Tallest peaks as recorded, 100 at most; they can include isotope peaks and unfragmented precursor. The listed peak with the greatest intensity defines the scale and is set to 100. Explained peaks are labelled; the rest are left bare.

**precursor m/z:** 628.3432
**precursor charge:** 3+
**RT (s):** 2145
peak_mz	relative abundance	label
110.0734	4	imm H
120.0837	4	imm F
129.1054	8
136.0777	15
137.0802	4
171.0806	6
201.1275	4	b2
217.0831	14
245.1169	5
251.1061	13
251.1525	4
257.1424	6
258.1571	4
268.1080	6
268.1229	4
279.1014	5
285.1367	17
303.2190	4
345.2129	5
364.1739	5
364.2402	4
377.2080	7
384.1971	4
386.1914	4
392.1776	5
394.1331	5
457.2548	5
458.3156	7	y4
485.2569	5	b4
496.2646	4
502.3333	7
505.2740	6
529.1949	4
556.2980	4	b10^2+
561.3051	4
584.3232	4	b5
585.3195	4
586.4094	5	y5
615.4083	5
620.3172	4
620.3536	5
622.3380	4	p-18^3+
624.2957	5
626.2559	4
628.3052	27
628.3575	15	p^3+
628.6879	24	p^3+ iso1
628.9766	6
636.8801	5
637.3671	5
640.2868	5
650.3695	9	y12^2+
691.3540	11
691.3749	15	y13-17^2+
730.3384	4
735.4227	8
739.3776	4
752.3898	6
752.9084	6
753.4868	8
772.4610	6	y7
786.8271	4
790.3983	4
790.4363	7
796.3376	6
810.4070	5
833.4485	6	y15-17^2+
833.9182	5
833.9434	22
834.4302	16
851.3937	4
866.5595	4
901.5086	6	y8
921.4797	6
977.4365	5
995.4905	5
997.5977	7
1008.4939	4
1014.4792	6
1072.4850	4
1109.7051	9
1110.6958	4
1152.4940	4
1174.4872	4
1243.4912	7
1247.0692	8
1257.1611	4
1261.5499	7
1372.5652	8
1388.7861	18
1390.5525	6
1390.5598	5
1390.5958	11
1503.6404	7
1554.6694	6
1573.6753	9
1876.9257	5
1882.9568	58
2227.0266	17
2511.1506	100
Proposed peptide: VTFHVPSTLEADKIIGR [good]
Chemical formula: C85H139N23O25; Mass error: -12.5 ppm; Bond coverage: 7 of 16; Protein match: Desmocollin-3 (Dsc3, P55850); Measured neutral mass: 1882.008 Da; Residues whose order the peaks leave open: V1-T2, F3-H4, P6-L9, A11-D12, I14-R17

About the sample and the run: The sample material stems from Mus musculus. The study identifies urinary proteins that rise when proximal tubular endocytic uptake via megalin is lost. Urine from conditional megalin knockout mice was compared with control mice, and urine from cilastatin-treated C57BL/6J mice with vehicle-treated mice, with four mice per group and two injections per sample. The sample: material: urine. Proteins were subjected to digestion with trypsin. MS/MS acquired on TripleTOF 5600.